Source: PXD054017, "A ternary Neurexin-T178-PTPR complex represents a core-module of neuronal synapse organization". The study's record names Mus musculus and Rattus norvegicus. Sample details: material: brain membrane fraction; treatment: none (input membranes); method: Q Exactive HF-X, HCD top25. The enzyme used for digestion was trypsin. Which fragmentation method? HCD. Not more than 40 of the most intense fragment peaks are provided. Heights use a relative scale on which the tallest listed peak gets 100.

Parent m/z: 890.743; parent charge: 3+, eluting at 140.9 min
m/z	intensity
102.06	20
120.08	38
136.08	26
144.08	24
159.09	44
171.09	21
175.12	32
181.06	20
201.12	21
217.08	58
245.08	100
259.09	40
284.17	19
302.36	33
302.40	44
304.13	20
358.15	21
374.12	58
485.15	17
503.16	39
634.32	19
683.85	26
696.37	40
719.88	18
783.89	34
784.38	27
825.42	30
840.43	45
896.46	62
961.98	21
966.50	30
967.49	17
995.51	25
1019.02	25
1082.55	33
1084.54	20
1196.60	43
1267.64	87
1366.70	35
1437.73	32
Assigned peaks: y(1)+ (175.12); y(6)+ (696.37); y(7)+ (825.42); y(8)+ (896.46); y(9)+ (995.51); y(10)+ (1082.55); y(11)+ (1196.60); y(12)+ (1267.64); y(12)++ (634.32); y(13)+ (1366.70); y(13)++ (683.85); y(14)+ (1437.73); y(15)++ (783.89); y(16)++ (840.43); y(18)++ (961.98); y(19)++ (1019.02); y(20)++ (1084.54); b(2)+ (245.08); b(3)+ (374.12); b(4)+ (503.16); b(4)-H2O+ (485.15); a(2)+ (217.08); EE internal (259.09); NGW internal (358.15); imm. E (102.06); imm. W (159.09); y(15)++ isotope (784.38)
Assignment: DEEEMNGWLEAVANSVAEHAEIAR
Estimated confidence: 99%
PTMs: none
Formula: C112H172N32O42S
Calculated mass: 2669.2028 Da
Share of listed intensity explained: 76%
Cleavages seen: 17 of 23
Residues the ladder does not order: D1-E2, G7-W8, H19-A23